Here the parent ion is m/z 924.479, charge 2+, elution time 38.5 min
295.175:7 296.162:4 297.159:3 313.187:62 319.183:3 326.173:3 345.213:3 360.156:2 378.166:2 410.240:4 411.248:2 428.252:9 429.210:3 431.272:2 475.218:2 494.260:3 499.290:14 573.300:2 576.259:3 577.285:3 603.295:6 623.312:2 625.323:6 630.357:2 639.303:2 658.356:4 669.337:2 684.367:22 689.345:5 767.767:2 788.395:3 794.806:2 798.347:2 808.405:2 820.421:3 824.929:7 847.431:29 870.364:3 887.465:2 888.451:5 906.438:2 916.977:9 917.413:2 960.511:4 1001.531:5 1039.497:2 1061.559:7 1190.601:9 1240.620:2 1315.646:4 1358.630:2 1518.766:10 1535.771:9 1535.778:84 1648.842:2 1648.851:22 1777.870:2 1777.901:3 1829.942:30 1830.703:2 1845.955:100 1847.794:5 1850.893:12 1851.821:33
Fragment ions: y4 = 428.252, y5 = 499.290, y7 = 684.367, y8 = 847.431, y9 = 960.511, y10 = 1061.559, y11 = 1190.601, y12++ = 669.337, y14 = 1535.771, y15 = 1648.851, y15++ = 824.929, b3 = 313.187, b4 = 410.240, b6 = 658.356, b8 = 888.451, b9 = 1001.531, y14-NH3 = 1518.766, b3-H2O = 295.175, b3-NH3 = 296.162, b5-NH3 = 494.260, a6 = 630.357, int. TFE-H2O = 360.156, int. TFE = 378.166, int. PTFE = 475.218, int. PTFETI = 689.345
Candidates, best first:
1. QAIPTFETIYGQAPSPK, 99%
Modifications: none
Cleavages seen: 11 of 16
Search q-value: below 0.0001
From protein: Shikimate dehydrogenase (NADP(+)) (aroE, B8GWW0)
Taxon: Caulobacter vibrioides
Residues the ladder does not order: Q1-A2, G11-Q12, P14-K17

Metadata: Source species: Caulobacter vibrioides NA1000. Cleaved with trypsin. Measured on timsTOF Pro.